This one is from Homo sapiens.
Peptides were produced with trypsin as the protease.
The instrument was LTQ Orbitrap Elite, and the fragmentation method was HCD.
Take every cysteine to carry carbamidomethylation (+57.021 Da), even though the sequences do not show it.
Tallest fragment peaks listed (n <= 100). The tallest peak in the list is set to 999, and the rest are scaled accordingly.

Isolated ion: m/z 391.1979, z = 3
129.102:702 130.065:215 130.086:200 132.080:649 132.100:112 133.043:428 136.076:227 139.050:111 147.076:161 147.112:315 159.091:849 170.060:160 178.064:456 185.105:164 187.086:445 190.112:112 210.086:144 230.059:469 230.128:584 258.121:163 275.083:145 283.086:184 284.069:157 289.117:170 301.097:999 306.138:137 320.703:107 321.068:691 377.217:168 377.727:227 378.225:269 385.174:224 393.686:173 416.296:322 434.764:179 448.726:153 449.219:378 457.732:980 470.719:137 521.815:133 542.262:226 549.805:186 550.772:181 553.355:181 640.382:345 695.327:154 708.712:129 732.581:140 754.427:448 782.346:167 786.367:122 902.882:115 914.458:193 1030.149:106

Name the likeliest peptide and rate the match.
AWCNSHLRK
Assignment confidence: 99%

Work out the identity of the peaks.
y7^2 (457.732) | immonium W (159.091) | y1-H2O (129.102) | a2 (230.128) | y6 (754.427) | immonium C(cam) (133.043) | y7-NH3^2 (449.219) | y5 (640.382) | y3 (416.296) | y1 (147.112) | y8-NH3^2 (542.262) | y1-NH3 (130.086) | y7 (914.458) | y8^2 (550.772) | y4 (553.355) | b2 (258.121) | y7-H2O^2 (448.726)

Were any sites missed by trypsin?
Cleavage was missed after R8, for a total of 1.